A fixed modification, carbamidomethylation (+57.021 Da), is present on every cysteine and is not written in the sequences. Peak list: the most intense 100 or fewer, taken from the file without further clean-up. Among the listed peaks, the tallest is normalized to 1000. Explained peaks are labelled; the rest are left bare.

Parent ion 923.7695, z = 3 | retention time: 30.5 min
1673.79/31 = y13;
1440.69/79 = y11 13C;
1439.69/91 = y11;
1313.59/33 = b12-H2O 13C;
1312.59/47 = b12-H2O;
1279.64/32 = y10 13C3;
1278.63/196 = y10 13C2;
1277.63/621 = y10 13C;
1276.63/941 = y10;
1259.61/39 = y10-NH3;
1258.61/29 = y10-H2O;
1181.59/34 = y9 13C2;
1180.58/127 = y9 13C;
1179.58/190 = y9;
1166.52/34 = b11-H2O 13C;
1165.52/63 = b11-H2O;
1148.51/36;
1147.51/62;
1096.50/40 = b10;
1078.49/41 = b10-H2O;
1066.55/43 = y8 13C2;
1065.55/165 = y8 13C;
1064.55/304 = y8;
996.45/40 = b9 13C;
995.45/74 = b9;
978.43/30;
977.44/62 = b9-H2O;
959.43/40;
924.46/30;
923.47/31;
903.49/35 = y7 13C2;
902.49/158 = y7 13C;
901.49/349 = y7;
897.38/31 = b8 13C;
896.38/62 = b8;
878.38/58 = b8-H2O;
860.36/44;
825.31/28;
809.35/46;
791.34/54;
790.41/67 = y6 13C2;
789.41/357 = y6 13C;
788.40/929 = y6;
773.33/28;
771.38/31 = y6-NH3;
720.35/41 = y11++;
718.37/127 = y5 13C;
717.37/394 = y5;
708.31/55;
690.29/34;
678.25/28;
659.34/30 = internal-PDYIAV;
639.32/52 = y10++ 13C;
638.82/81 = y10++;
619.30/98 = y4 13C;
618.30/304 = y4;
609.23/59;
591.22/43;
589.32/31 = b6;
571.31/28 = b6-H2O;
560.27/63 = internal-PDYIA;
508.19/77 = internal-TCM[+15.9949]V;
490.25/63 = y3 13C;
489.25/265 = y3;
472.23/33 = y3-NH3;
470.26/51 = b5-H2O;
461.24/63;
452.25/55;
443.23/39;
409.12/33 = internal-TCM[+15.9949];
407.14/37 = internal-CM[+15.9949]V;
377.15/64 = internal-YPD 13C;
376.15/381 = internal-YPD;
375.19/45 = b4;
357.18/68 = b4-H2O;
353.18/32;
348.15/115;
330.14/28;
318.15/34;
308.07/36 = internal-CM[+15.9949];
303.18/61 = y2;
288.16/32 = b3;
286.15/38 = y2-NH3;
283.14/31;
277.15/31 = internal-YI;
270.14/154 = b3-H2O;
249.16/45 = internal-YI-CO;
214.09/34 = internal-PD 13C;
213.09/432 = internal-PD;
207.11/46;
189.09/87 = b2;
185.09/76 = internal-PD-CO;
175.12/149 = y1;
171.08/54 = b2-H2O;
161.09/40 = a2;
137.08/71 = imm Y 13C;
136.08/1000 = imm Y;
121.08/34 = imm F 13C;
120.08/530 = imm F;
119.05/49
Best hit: STVSLTCM[+15.9949]VTSFYPDYIAVEWQR
Confidence: high, 99%
Could also be: none
Modified residues: oxidation on M8
Molecular formula: C124H185N29O39S2
Mass error: +1.5 ppm
Share of listed intensity explained: 90%
Cleavages seen: 18 of 22

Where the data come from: Proteins were proteolysed with trypsin. Data were collected on Orbitrap Exploris 480.